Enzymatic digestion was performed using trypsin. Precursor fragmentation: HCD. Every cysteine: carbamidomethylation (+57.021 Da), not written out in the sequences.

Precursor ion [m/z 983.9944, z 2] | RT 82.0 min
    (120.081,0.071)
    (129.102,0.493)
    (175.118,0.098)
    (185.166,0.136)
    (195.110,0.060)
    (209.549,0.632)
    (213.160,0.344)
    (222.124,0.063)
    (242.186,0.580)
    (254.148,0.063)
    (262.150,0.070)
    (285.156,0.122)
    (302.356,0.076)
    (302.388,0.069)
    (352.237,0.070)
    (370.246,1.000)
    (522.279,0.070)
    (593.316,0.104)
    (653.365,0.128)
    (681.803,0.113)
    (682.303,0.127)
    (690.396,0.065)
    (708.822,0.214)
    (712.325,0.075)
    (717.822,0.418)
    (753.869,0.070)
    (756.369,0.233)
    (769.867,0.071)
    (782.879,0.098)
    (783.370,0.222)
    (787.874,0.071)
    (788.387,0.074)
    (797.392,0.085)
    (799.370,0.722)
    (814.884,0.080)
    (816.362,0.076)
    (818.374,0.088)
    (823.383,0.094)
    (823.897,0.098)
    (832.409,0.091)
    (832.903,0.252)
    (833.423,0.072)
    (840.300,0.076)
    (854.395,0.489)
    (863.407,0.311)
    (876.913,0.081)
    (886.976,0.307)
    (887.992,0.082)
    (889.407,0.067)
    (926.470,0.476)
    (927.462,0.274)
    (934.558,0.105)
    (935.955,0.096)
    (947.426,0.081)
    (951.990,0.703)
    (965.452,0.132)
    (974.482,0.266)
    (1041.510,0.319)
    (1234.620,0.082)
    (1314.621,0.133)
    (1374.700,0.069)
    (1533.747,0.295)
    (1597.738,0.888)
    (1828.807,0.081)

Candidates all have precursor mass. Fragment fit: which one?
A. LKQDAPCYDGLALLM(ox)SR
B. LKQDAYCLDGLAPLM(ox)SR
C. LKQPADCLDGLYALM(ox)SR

The answer is C.

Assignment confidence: confident
Peak assignments:
  175.118 y1
  242.186 b2
  262.150 y2
  352.237 b3-H2O
  370.246 b3
  522.279 y4
  593.316 y5
  653.365 b6
  756.369 y6
  799.370 y14 2+
  854.395 y15-H2O 2+
  863.407 y15 2+
  926.470 b8
  927.462 y16 2+
  951.990 parent-CH4SO 2+
  1041.510 b9
  1314.621 y11
  1533.747 y14-CH4SO
  1597.738 y14